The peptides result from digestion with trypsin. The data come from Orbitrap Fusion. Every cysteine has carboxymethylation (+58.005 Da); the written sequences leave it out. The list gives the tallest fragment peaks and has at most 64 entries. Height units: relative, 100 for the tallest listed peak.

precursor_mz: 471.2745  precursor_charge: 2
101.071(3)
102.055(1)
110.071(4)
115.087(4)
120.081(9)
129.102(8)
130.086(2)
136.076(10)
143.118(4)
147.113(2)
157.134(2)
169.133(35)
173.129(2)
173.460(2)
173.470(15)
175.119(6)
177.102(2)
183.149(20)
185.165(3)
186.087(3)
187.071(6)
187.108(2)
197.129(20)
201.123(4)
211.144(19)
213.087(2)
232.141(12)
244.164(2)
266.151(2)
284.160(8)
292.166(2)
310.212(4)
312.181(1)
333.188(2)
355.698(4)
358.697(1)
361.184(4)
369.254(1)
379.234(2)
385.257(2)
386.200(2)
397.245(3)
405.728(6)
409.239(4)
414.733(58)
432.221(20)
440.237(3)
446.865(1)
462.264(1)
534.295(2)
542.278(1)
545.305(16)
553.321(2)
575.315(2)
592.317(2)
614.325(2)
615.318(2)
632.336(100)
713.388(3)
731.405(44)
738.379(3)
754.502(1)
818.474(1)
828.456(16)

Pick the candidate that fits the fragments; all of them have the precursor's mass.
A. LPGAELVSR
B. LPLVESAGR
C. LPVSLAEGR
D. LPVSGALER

C. b and y ions that find a matching peak: 5 for A, 6 for B, 12 for C and 9 for D.

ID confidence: confident
Assigned peaks: 102.06 [immonium E], 169.13 [int. PV-CO], 173.13 [int. SL-CO], 175.12 [y1], 183.15 [a2], 187.07 [int. EG], 187.11 [int. VS], 197.13 [int. PV], 201.12 [int. SL], 211.14 [b2], 232.14 [y2], 266.15 [int. PVS-H2O], 284.16 [int. PVS], 310.21 [b3], 361.18 [y3], 379.23 [b4-H2O], 397.25 [b4], 405.73 [y8-H2O++], 414.73 [y8++], 432.22 [y4], 462.26 [precursor-H2O++], 545.31 [y5], 614.33 [y6-H2O], 632.34 [y6], 713.39 [y7-H2O], 731.41 [y7], 828.46 [y8]